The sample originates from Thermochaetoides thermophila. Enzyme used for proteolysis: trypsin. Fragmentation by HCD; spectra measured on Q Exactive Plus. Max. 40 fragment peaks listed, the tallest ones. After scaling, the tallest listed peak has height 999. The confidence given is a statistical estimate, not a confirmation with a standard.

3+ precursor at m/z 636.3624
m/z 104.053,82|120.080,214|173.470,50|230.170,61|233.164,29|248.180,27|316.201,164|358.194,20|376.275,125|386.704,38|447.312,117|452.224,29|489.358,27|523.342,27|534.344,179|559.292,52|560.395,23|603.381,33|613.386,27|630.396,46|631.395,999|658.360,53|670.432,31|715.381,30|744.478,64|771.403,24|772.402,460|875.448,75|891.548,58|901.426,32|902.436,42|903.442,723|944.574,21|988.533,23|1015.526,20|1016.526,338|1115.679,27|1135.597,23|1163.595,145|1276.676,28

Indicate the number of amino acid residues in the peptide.
It contains 14 residues.

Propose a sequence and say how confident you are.
#1 (tmt)-EAEVGGMIFLPSAK(tmt) [high]

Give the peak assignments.
104.053 imm M, 120.080 imm F, 230.170 tag ion, 316.201 y(4)++, 376.275 y(1), 447.312 y(2), 534.344 y(3), 559.292 b(3), 613.386 y(4)-H2O, 631.395 y(4), 658.360 b(4), 715.381 b(5), 744.478 y(5), 772.402 b(6), 875.448 a(7), 891.548 y(6), 903.442 b(7), 988.533 a(8), 1016.526 b(8), 1135.597 a(9), 1163.595 b(9), 1276.676 b(10)

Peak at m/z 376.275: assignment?
The ion y(1) gives the peak at m/z 376.275; it corresponds to the last residue (K), charge 1+.

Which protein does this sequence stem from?
Glycerol-3-phosphate O-acyltransferase-like protein (CTHT_0041240, G0SA73, Chaetomium thermophilum), residues 127 to 140.

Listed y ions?
y1, y2, y3, y4, y5 and y6.

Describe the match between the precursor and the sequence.
Taking 636.3619 as the calculated m/z, the error equals +0.7 ppm.